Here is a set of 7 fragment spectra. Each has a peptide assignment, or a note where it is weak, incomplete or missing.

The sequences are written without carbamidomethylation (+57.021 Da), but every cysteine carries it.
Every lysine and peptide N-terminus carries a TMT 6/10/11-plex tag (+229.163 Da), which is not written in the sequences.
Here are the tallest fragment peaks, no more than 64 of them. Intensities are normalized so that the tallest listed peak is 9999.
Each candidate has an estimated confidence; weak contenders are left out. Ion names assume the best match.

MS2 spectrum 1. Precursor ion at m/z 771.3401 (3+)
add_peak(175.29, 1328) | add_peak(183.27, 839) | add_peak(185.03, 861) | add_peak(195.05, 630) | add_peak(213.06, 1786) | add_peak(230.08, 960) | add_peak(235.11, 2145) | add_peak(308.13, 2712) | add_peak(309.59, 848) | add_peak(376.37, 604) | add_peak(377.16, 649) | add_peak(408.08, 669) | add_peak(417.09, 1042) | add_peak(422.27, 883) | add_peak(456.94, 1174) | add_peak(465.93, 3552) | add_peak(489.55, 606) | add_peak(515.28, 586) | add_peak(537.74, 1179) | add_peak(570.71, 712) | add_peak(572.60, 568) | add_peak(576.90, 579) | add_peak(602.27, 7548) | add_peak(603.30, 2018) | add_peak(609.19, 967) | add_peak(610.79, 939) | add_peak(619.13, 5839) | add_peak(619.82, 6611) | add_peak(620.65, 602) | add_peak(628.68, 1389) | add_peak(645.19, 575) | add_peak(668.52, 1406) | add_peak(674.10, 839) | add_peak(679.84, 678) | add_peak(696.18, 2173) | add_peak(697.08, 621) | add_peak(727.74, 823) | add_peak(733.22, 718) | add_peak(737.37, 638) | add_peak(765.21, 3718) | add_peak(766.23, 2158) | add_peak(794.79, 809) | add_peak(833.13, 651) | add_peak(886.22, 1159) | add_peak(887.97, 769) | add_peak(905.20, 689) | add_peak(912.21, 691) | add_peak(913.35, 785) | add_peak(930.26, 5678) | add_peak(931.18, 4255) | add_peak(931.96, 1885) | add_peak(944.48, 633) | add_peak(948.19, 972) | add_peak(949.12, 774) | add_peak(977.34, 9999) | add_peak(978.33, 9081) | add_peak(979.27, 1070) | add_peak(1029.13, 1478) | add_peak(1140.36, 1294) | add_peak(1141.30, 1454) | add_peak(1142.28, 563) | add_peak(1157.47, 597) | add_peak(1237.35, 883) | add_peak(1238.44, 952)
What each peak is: y3 +SDR = 377.16, y9 = 1141.30, y10 +P = 1238.44, y10^2 = 619.82, y11^2 +P = 668.52, b4 = 602.27, b5 +Y = 765.21, b7 +PD = 977.34, b8^2 +P = 537.74, y5-H3PO4 = 609.19, y6-H3PO4 = 696.18, y7-H3PO4 = 833.13, y7-H3PO4^2 = 417.09, y8-H3PO4 = 930.26, y10-H3PO4 = 1140.36, y10-H3PO4^2 = 570.71, y10-H2O^2 = 610.79, y8-H3PO4^2 or y7^2 = 465.93, b4+i = 603.30, y6-H3PO4+i = 697.08, b5+i = 766.23, y9+i = 1142.28
Best hit: GAEDYPDPPIPHSYS(ph)SDR 60% or GAEDYPDPPIPHSYSS(ph)DR 20% or GAEDYPDPPIPHS(ph)YSSDR 20%
Organism: Homo sapiens

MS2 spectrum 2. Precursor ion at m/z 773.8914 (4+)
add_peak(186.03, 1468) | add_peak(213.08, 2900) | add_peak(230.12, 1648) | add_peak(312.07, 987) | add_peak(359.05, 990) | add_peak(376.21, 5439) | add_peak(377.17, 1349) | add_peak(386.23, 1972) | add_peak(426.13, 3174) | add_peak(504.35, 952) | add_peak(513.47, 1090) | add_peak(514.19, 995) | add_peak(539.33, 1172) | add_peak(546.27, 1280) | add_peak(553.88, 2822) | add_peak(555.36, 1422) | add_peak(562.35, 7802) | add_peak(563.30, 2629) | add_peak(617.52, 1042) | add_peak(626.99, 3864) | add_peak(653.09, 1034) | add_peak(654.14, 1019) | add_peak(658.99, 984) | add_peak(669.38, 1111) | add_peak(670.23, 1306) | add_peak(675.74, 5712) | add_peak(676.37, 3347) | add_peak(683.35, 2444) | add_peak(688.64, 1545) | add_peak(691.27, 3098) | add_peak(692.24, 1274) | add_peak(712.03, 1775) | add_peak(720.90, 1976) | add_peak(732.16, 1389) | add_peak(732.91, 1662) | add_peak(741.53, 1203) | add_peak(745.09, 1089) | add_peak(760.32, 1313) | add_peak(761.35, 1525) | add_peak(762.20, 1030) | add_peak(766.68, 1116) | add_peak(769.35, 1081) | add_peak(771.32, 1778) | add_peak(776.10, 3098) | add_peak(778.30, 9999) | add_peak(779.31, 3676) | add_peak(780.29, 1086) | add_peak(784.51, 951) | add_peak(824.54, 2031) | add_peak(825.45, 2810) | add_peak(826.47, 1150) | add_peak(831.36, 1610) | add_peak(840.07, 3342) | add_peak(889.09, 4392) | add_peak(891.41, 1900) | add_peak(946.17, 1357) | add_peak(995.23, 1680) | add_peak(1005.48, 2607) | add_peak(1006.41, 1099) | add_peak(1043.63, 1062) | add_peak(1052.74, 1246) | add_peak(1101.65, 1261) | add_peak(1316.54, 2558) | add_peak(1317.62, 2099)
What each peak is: y1 +K = 376.21, y2 +W = 562.35, y3 +E = 691.27, y4 +S = 778.30, y5 +I = 891.41, y6 +N = 1005.48, y9 +PDV = 1316.54, y9^2 = 658.99, b1 +R = 386.23, b10^2 = 675.74, b11^2 +L = 732.16, b14^2 +GQQ = 889.09, b18^2 = 1101.65, y4-H2O = 760.32, b4-H2O = 670.23, b5-H3PO4 = 771.32, b10-H3PO4^2 = 626.99, b11-H3PO4^2 = 683.35, b12-H3PO4^2 = 712.03, b13-H3PO4^2 = 776.10, b14-H3PO4^2 = 840.07, b16-H3PO4^2 = 946.17, b18-H3PO4^2 = 1052.74, b2 or b8-H3PO4^2 = 514.19, y4-NH3 or b12^2 = 761.35, b16^2 or b17-H3PO4^2 = 995.23, prec-H2O^4 = 769.35, y1+i = 377.17, y2+i = 563.30, y3+i = 692.24, y4+i = 779.31, y6+i = 1006.41, y9+i = 1317.62
Best hit: RQSST(ph)PSAPELGQQPDVNISEWK 45% or RQSSTPS(ph)APELGQQPDVNISEWK 35% or RQSS(ph)TPSAPELGQQPDVNISEWK 15% or RQS(ph)STPSAPELGQQPDVNISEWK 5%
Organism: Homo sapiens

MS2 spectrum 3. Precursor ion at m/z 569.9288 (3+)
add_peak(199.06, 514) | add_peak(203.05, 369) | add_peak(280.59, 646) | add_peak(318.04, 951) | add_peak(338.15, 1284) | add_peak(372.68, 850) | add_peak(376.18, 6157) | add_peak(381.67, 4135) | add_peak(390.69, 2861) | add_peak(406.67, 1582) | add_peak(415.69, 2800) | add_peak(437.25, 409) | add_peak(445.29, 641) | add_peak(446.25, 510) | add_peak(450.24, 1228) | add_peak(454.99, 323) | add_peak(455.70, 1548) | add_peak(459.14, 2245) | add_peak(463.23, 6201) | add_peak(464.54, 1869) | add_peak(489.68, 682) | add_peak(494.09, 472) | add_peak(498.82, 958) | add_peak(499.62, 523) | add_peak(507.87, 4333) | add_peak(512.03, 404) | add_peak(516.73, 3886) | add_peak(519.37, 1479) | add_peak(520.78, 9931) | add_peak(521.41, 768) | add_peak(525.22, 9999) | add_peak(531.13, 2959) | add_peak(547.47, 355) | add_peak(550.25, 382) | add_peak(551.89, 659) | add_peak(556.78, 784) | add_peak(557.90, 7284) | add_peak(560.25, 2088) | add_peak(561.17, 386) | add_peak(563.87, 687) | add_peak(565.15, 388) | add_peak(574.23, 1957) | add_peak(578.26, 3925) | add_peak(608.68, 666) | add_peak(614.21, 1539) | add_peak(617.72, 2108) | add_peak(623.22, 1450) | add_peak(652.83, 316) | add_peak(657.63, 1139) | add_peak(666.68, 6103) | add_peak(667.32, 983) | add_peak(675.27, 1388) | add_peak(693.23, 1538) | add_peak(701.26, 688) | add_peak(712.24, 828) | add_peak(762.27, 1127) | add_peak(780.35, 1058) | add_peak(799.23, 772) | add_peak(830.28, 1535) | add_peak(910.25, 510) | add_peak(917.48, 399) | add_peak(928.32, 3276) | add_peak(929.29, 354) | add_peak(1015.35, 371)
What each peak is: y1 +K = 376.18, y2 +S = 463.23, y3 +D = 578.26, y4 +D = 693.23, y5 +S = 780.35, y5^2 = 390.69, y7^2 +SE = 498.82, b4 = 712.24, b5 +S = 799.23, b6 +E = 928.32, b6^2 = 464.54, b7 +S = 1015.35, b7^2 = 507.87, b9^2 +DD = 623.22, b10^2 +S = 666.68, y2-H2O = 445.29, y3-H2O = 560.25, y4-H2O = 675.27, y5-H2O = 762.27, y5-H2O^2 = 381.67, y7-H2O^2 = 489.68, b5-H3PO4 = 701.26, b6-H3PO4 = 830.28, b6-H3PO4^2 = 415.69, b7-H3PO4 = 917.48, b7-H3PO4^2 = 459.14, b8-H3PO4^2 = 516.73, b9-H3PO4^2 = 574.23, b10-H3PO4^2 = 617.72, y6^2 or b6-H2O^2 = 455.70, b4-H3PO4 or b9-H2O^2 = 614.21, y3-H2O+i = 561.17, b6+i = 929.29
Best hit: S(ph)LSDSESDDSK 55% or SLS(ph)DSESDDSK 45%
Organism: Homo sapiens

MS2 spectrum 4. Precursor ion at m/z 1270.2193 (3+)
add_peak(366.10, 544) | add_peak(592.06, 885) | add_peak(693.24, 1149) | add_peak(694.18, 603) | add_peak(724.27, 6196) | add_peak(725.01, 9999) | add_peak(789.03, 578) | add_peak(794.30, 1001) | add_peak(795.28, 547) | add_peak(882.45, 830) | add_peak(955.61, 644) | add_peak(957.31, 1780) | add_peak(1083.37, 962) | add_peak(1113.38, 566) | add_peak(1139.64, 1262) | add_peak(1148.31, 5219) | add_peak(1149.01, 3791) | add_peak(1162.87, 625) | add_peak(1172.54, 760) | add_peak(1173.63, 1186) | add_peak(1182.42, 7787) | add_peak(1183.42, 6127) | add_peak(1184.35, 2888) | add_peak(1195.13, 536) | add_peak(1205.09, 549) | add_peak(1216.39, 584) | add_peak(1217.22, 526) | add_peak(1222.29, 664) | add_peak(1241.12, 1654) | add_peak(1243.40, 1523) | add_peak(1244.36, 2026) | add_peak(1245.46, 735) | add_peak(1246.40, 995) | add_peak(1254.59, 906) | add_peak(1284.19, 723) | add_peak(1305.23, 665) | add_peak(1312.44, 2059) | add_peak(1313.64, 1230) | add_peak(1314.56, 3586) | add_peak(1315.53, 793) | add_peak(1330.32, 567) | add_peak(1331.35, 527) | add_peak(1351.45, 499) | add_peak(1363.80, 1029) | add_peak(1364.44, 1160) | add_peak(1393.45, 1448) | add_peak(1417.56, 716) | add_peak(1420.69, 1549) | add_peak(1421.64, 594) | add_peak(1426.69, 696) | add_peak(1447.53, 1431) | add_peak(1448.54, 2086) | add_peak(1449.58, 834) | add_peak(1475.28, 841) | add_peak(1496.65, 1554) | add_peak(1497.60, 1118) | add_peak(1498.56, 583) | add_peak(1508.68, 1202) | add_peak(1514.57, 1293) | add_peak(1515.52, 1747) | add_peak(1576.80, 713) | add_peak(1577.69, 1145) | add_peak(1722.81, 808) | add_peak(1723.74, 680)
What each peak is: no ion series assigned
Best hit: not identified

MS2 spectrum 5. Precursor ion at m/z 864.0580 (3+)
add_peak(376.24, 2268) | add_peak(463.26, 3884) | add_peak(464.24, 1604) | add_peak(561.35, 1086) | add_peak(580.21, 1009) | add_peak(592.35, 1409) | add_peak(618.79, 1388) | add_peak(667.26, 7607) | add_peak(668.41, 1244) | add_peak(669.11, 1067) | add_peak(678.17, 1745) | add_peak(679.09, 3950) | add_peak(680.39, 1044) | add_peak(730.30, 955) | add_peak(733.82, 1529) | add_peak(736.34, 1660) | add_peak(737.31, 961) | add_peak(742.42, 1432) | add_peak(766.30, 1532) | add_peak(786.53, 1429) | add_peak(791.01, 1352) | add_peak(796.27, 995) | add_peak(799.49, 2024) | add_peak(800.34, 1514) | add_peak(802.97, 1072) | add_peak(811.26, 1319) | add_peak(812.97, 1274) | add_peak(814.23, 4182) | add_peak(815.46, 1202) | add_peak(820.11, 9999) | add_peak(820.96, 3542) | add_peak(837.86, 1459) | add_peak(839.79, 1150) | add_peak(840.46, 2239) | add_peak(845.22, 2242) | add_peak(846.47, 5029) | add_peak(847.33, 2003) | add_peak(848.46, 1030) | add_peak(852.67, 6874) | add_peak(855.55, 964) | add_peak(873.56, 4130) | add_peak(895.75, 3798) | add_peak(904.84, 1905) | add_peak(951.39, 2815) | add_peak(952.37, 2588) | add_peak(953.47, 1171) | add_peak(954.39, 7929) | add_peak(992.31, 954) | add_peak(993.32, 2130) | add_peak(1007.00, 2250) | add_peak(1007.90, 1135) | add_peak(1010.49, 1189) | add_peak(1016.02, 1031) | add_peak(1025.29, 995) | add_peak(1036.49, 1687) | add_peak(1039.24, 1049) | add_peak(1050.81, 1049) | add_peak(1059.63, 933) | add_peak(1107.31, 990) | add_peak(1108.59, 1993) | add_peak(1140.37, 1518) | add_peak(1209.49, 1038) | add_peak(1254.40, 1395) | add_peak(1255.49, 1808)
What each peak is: y1 +K = 376.24, y2 +S = 463.26, y3 +E = 592.35, y5 +S(ph)S = 846.47, y6 +F = 993.32, y7 +N = 1107.31, y12^2 = 820.11, y15^2 +ESQ = 992.31, b4 = 736.34, b6 +SQ = 951.39, b10^2 = 678.17, b11^2 +Q = 742.42, b12^2 +N = 799.49, a7 = 1010.49, y2+i = 464.24, b4+i = 737.31, y5+i = 847.33
Best hit: VDYESQSTDTQNFS(ph)SESK 75% or VDYESQSTDTQNFSS(ph)ESK 25%
Organism: Homo sapiens

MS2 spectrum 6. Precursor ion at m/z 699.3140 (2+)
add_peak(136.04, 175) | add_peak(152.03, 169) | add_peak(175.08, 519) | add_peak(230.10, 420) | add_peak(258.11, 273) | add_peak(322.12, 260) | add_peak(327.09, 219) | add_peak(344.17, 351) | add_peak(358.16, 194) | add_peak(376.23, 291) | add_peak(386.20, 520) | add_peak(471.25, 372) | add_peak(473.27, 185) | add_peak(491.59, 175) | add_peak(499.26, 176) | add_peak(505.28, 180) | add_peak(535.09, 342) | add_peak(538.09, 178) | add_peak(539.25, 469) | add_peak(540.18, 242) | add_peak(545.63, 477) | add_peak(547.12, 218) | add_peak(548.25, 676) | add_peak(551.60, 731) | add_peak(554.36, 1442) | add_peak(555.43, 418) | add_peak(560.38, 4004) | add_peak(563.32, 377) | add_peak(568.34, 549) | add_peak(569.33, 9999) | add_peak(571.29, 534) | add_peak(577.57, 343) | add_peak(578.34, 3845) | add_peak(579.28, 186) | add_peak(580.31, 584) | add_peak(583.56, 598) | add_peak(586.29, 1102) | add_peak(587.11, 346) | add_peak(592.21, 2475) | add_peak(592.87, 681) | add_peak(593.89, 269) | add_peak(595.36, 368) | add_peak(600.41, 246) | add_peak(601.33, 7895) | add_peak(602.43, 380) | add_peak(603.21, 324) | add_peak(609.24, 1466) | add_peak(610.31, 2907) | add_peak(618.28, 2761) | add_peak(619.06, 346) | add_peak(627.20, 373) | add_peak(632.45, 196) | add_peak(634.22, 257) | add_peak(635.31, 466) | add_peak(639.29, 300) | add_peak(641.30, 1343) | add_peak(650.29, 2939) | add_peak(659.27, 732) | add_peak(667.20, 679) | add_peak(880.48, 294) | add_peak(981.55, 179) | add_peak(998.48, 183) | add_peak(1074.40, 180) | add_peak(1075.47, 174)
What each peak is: no ion series assigned
Best hit: unassigned

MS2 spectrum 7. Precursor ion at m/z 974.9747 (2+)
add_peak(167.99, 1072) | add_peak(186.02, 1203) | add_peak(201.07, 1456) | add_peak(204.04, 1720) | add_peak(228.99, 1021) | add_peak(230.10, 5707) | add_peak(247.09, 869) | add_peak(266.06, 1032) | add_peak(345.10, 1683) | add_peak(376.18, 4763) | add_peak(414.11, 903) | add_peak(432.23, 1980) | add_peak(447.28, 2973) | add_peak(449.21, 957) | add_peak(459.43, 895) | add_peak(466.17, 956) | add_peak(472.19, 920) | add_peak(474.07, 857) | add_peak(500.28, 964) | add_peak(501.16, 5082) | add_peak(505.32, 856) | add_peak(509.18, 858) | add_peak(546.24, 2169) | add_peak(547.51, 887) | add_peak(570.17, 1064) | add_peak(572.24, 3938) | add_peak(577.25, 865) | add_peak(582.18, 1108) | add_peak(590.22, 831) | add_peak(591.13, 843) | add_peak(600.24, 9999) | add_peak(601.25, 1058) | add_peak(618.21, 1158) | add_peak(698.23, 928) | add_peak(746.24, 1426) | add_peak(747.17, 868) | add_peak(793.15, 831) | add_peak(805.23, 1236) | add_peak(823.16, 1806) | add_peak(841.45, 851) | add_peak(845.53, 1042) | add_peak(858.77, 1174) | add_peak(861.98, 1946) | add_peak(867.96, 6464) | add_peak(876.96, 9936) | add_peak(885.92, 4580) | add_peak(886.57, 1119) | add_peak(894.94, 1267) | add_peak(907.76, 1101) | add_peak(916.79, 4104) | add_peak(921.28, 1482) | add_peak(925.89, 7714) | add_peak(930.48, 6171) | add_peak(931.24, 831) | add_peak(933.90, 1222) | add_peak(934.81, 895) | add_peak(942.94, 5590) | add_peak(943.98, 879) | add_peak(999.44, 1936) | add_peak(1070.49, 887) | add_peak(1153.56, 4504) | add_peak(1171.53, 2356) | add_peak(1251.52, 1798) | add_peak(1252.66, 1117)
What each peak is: y1 +K = 376.18, y2 +A = 447.28, y3 +V = 546.24, y7 = 930.48, y10 +PGS(ph) = 1251.52, b1 +D = 345.10, b2 +S = 432.23, b4 +S(ph)V = 698.23, y8-H3PO4 = 999.44, y8-H3PO4^2 = 500.28, y10-H3PO4 = 1153.56, b2-H2O = 414.11, b3-H3PO4 = 501.16, b4-H3PO4 = 600.24, b7-H3PO4 = 921.28, prec-H3PO4^2 = 925.89, b4-H3PO4+i = 601.25
Best hit: DSS(ph)VPGS(ph)PSSIVAK 85% or DS(ph)SVPGS(ph)PSSIVAK 10%
Organism: Homo sapiens

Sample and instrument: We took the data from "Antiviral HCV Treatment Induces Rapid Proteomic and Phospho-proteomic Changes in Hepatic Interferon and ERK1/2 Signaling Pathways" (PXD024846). The sample derives from Homo sapiens. The study asks how the liver proteome and phosphoproteome change when chronic hepatitis C is treated with direct-acting antivirals. Paired liver biopsies from 8 patients, taken before and immediately after treatment, were TMT-labelled and analysed for global proteins and phosphopeptides. The instrument used was Orbitrap Fusion. Expect fragment mass errors of up to 0.5 m/z.